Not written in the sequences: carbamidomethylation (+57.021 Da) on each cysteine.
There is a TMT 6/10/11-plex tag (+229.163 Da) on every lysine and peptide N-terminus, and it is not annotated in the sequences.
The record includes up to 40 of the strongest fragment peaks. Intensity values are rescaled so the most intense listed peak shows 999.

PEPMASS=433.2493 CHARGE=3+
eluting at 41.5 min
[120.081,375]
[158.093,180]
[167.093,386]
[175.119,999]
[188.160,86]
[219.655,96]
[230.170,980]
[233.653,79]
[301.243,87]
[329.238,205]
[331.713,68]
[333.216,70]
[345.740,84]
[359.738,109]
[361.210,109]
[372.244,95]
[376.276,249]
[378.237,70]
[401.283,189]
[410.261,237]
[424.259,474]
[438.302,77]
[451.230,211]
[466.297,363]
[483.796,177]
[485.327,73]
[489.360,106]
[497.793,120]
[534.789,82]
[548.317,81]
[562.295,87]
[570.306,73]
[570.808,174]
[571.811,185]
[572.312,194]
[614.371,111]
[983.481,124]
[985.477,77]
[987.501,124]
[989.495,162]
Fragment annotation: 175.119 is y1, 451.230 is y3, 329.238 is b1, 424.259 is b5²⁺, 497.793 is b6²⁺, 158.093 is y1-NH3, 301.243 is a1, 120.081 is imm. F, 230.170 is cleaved tag
Peptide candidates:
* VQRHPFER [0.90]
Modified residues: only the fixed ones; Molecular formula: C55[13C]4H93N18[15N]O14; Calculated monoisotopic mass: 1296.7254 Da; Intensity explained: 46%; Bonds covered: 4 of 7; Protein: Clustered mitochondria protein homolog (Cluh, Q5SW19); Location: 305-312; Residues whose order the peaks leave open: Q2-P5

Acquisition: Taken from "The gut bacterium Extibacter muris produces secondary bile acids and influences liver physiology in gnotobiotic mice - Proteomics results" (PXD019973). This sample is of Mus musculus origin. Sample details: material: liver. The digesting enzyme was trypsin. Measured on Q Exactive HF.